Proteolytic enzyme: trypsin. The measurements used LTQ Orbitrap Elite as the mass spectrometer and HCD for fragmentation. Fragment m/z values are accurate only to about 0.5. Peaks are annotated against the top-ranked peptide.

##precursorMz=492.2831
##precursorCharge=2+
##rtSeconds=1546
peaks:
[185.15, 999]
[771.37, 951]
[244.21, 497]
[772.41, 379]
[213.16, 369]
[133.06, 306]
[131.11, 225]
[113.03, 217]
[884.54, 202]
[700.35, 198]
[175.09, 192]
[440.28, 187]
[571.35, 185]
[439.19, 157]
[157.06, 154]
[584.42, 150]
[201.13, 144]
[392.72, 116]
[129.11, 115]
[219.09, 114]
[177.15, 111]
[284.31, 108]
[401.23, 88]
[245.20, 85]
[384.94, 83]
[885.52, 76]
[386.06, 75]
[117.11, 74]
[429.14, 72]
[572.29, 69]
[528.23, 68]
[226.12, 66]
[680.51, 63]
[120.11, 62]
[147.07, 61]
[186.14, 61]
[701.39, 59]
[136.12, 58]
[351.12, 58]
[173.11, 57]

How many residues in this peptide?
Its length is 9 residues.

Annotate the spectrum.
147.07 (y(1)) | 244.21 (y(2)) | 440.28 (y(4)) | 571.35 (y(5)) | 700.35 (y(6)) | 771.37 (y(7)) | 884.54 (y(8)) | 213.16 (b(2)) | 284.31 (b(3)) | 129.11 (y(1)-H2O) | 226.12 (y(2)-H2O) | 185.15 (a(2)) | 572.29 (y(5) isotope) | 701.39 (y(6) isotope) | 772.41 (y(7) isotope) | 885.52 (y(8) isotope)

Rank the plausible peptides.
VLAEMPVPK
Confidence in the match: 0.99

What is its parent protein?
Resolvase domain protein (Ccel_3078, B8I938, Ruminiclostridium cellulolyticum), residues 417 to 425.

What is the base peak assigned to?
m/z 185.15 is identified as a(2), representing the first 2 residues (VL), charge 1+, minus CO.

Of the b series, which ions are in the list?
b2 and b3.